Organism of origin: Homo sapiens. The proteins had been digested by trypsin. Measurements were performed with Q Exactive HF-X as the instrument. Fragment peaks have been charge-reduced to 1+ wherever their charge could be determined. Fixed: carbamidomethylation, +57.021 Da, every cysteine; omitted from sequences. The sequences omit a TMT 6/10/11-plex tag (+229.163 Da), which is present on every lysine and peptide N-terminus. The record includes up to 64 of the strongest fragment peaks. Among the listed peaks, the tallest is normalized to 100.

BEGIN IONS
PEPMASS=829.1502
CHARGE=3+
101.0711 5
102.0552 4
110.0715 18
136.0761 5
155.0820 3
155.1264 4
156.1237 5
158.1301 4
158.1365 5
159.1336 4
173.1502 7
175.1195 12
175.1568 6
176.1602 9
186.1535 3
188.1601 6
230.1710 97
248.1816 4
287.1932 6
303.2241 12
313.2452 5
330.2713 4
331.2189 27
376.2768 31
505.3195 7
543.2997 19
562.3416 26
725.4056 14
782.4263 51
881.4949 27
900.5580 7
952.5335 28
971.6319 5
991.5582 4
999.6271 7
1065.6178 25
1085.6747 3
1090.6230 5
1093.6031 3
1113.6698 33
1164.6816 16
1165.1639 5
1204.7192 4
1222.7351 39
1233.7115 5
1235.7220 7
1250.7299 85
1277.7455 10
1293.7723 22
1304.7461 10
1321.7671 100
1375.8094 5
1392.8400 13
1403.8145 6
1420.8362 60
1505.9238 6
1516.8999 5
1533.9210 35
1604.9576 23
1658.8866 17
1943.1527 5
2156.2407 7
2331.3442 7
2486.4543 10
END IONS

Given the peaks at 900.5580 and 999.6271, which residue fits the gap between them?
The spacing of 99.0691 matches valine (V), whose residue mass is 99.0684.

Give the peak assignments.
376.2768: y1, 505.3195: y2, 562.3416: y3, 725.4056: y4, 782.4263: y5, 881.4949: y6, 952.5335: y7, 1065.6178: y8, 1164.6816: y9, 1235.7220: y10, 1943.1527: y14, 331.2189: b1, 543.2997: b3, 900.5580: b4, 999.6271: b5, 1113.6698: b6, 1250.7299: b7, 1321.7671: b8, 1420.8362: b9, 1533.9210: b10, 1604.9576: b11, 1233.7115: b7-NH3, 1304.7461: b8-NH3, 1403.8145: b9-NH3, 1516.8999: b10-NH3, 303.2241: a1, 971.6319: a5, 1085.6747: a6, 1222.7351: a7, 1293.7723: a8, 1392.8400: a9, 1505.9238: a10, 102.0552: imm. E, 110.0715: imm. H, 136.0761: imm. Y, 230.1710: whole tag

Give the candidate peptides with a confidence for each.
TPDKVNHAVLAVGYGEK
Posterior probability: 0.99

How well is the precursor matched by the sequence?
Error -0.9 ppm vs. calculated m/z 829.1509.

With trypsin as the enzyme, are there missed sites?
Yes, 1: after K4.

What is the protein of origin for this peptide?
Pro-cathepsin H (CTSH, P09668), residues 275 to 291.

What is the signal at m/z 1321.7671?
That peak, m/z 1321.7671, is b8: the first 8 residues (TPDKVNHA), charge 1+.